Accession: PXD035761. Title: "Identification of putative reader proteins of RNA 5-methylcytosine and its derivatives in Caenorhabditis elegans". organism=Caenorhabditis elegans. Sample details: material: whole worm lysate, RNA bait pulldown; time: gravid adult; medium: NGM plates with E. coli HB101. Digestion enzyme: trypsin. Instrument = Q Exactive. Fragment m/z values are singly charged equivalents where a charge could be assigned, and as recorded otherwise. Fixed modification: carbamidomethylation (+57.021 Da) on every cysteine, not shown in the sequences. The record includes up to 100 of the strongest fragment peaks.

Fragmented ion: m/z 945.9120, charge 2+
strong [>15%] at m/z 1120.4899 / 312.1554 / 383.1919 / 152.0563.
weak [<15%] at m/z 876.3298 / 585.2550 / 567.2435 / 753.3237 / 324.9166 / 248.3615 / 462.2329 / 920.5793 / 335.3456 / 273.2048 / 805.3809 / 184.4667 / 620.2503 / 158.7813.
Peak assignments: [(462.2329, "y4"), (805.3809, "y7 +LDD"), (1120.4899, "y10 +PMS"), (312.1554, "b3 +[Gln->pyro-Glu]-QSI"), (383.1919, "b4 +A"), (585.2550, "b6 +DS"), (567.2435, "b6-18"), (753.3237, "b7-18")]
What it could be:
#1 [Gln->pyro-Glu]-QSIADSWPMSLDDSEAR (good, 90%)
Calculated monoisotopic mass: 1889.8102 Da; Intensity explained: 74%; Cleavages seen: 6 of 16; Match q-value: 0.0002; Source protein: L-threonine 3-dehydrogenase, mitochondrial (CELE_F08F3.4, Q22945); Taxon: Caenorhabditis elegans; Precursor neutral mass: 1889.809 Da; Order taken from the database: Q1-I3, D5-S6, P8-S10, L11-D13, S14-R17